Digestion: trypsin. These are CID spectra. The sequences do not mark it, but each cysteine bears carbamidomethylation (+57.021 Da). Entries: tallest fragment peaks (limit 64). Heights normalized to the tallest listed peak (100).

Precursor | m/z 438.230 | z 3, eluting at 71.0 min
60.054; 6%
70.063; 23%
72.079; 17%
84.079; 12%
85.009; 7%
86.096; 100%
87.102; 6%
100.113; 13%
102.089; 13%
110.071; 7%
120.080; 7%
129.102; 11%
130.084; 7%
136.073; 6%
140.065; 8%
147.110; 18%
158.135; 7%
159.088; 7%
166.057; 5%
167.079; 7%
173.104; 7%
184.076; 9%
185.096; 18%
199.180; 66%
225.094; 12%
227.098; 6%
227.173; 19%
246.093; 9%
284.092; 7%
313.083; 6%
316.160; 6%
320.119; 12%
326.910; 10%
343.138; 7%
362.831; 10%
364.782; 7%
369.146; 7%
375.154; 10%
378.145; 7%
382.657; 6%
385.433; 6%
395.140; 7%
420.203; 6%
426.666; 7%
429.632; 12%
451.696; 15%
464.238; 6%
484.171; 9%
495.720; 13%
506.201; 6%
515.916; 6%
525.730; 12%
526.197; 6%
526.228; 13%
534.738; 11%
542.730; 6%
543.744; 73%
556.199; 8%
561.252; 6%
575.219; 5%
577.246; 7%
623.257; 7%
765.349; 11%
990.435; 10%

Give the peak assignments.
y1 +K at 147.110, y3 +MW at 464.238, y5 +WD at 765.349, y6²⁺ +H at 451.696, y8²⁺ +PS at 543.744, y8³⁺ at 362.831, b2 +LL at 227.173, y1-H2O at 129.102, y1-NH3 at 130.084, y2-NH3 at 316.160, y4-H2O at 561.252, y8-H2O²⁺ at 534.738, a2 at 199.180, internal PSHWD at 623.257, immonium P at 70.063, immonium L/I at 86.096, immonium H at 110.071, immonium W at 159.088

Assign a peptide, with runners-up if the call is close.
LLPSHWDMWK
Reliability: 90%
Runners-up: none found